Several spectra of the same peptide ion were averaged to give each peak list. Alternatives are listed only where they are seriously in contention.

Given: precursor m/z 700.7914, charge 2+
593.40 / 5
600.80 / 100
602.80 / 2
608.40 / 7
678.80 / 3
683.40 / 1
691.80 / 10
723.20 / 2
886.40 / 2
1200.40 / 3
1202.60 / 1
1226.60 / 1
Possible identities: {"VTPGC(cam)YDC(cam)C(cam)IR": "99%"}
Chemical formula: C56H89N17O19S3 | Backbone bonds with an ion: 5 of 10
Marked peaks: 600.80 y9++ | 608.40 y4+ | 691.80 prec-H2O++ | 723.20 y5+ | 886.40 y6+ | 1200.40 y9+ | 1226.60 b10+

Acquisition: Organism: Danio rerio. The data were collected using CID fragmentation. MS2 resolution: low (0.5 m/z tolerance).